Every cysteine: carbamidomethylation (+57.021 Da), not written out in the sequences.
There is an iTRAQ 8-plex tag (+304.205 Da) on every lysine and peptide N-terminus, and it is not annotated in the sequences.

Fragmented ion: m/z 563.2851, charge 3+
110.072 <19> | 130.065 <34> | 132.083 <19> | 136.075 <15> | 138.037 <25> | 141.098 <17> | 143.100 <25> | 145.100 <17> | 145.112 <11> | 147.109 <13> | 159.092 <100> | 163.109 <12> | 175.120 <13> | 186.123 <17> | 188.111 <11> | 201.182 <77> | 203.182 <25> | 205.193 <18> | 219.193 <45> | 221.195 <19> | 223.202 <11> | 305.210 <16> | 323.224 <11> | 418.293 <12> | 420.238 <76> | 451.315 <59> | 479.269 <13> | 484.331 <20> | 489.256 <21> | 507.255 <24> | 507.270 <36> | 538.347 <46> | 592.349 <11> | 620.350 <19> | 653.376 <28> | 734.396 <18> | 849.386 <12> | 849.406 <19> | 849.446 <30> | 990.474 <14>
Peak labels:
y1: 451.315
y2: 538.347
y3: 653.376
b1: 420.238
b2: 507.270
b3: 620.350
b4: 734.396
b2-18: 489.256
immonium W: 159.092
whole tag: 305.210
Call: DSLNDWDSK (0.99)
Mods: only the fixed ones
Chemical formula: C59[13C]14H114N18[15N]2O25
Monoisotopic mass: 1686.8674 Da
Precursor error: -20.1 ppm
Share of listed intensity explained: 41%
Cleavages seen: 7 of 8
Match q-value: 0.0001
Observed mass: 1686.833 Da
Residues whose order the peaks leave open: D5-W6

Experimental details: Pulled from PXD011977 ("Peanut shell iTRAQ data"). The biological material was derived from Arachis hypogaea. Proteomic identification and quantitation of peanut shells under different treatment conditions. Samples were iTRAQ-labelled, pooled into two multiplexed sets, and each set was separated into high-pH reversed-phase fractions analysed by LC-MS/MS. The digesting enzyme was trypsin. MS used: TripleTOF 5600.